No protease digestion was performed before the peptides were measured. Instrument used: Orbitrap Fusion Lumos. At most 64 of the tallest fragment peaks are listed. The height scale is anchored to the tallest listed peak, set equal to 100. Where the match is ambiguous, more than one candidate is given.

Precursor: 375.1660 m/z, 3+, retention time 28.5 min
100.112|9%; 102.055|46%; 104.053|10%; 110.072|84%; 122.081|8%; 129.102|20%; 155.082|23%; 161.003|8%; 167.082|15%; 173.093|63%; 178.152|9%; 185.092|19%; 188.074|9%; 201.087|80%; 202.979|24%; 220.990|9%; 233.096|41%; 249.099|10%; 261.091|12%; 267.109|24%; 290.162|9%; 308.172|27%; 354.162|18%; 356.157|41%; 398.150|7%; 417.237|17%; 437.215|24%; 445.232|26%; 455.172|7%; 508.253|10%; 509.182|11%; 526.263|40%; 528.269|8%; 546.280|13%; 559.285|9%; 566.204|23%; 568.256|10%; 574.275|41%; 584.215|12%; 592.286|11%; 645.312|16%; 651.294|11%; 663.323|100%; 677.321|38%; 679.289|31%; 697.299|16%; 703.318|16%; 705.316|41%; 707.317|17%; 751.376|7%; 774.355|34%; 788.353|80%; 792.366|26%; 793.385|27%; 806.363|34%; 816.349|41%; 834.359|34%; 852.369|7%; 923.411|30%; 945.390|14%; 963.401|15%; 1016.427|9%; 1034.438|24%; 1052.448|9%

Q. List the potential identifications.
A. AEMEHGLHEA (firm)

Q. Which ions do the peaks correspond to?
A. y3 +HEA = 356.16; y5 +GL = 526.26; y6 +H = 663.32; y7 +E = 792.37; y8 +M = 923.41; y9 +E = 1052.45; b2 +AE = 201.09; b9 = 1034.44; y5-H2O = 508.25; y6-H2O = 645.31; y7-H2O = 774.36; b9-H2O = 1016.43; a2 = 173.09; internal-HGL = 308.17; internal-MEH = 398.15; internal-EHGL = 437.22; internal-HGLH = 445.23; internal-MEHG = 455.17; E immonium = 102.06; M immonium = 104.05; H immonium = 110.07